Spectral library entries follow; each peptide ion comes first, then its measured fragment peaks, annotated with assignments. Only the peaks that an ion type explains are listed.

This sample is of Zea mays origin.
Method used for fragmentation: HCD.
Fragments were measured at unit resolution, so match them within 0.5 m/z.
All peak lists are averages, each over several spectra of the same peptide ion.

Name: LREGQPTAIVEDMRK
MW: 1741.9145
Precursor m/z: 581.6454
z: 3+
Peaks
| 135.9 | 10 | = b2++
| 147.1 | 9 | = y1+
| 270.2 | 11 | = b2+
| 341.2 | 8 | = b6++
| 382.8 | 29 | = b7-H2O++
| 389.3 | 19 | = y6++
| 391.6 | 12 | = b7++
| 417.3 | 7 | = y3-NH3+
| 418.4 | 38 | = b8-H2O++
| 427.4 | 21 | = b8++
| 434.3 | 71 | = y3+
| 435.3 | 10 | = y3+ M+1
| 445.9 | 8 | = y7++
| 456.3 | 11 | = b4+
| 549.3 | 31 | = y4+
| 556.4 | 19 | = a5+
| 567.4 | 5 | = b5-NH3+
| 584.4 | 91 | = b5+
| 585.4 | 18 | = b5+ M+1
| 655.5 | 14 | = b12++
| 660.4 | 7 | = y5-H2O+
| 678.4 | 67 | = y5+
| 679.4 | 14 | = y5+ M+1
| 759.4 | 5 | = y6-H2O+
| 760.5 | 6 | = y6-NH3+
| 777.5 | 100 | = y6+
| 778.4 | 18 | = y6+ M+1
| 782.5 | 16 | = b7+
| 783.6 | 5 | = b7+ M+1
| 836.5 | 7 | = b8-NH3+
| 853.5 | 84 | = b8+
| 854.5 | 23 | = b8+ M+1
| 890.5 | 43 | = y7+
| 891.6 | 13 | = y7+ M+1
| 961.6 | 41 | = y8+
| 962.6 | 12 | = y8+ M+1
| 966.6 | 30 | = b9+
| 967.6 | 8 | = b9+ M+1
| 1062.6 | 11 | = y9+
END
Confidence: 0.99

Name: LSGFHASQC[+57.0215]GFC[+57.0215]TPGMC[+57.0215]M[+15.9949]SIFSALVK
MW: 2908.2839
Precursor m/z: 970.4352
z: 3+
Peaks
| 147.2 | 17 | = y1+
| 201.2 | 9 | = b2+
| 246.2 | 16 | = y2+
| 359.4 | 13 | = y3+
| 430.4 | 10 | = y4+
| 500.4 | 15 | = y5-NH3+
| 517.4 | 18 | = y5+
| 523.4 | 8 | = b10++
| 542.4 | 12 | = b5+
| 585.4 | 10 | = a6+
| 613.4 | 24 | = b6+
| 614.4 | 9 | = b6+ M+1
| 664.5 | 26 | = y6+
| 665.5 | 10 | = y6+ M+1
| 682.4 | 10 | = b7-H2O+
| 700.4 | 16 | = b7+
| 729.2 | 100 | = y13++
| 777.5 | 13 | = y7+
| 779.6 | 10 | = y14++
| 810.5 | 9 | = b8-H2O+
| 828.5 | 20 | = b8+
| 829.5 | 10 | = b8+ M+1
| 864.6 | 16 | = y8+
| 988.5 | 14 | = b9+
| 989.5 | 8 | = b9+ M+1
| 1011.7 | 10 | = y9+
| 1027.6 | 9 | = b10-H2O+
| 1045.5 | 34 | = b10+
| 1046.6 | 16 | = b10+ M+1
| 1164.6 | 16 | = a11+
| 1171.6 | 14 | = y10+
| 1172.7 | 10 | = y10+ M+1
| 1192.6 | 35 | = b11+
| 1193.6 | 25 | = b11+ M+1
| 1352.6 | 12 | = b12+
| 1353.6 | 9 | = b12+ M+1
| 1359.8 | 11 | = y12+
| 1453.6 | 14 | = b13+
| 1454.7 | 14 | = b13+ M+1
| 1456.8 | 39 | = y13+
| 1457.8 | 29 | = y13+ M+1
END
Confidence: 0.98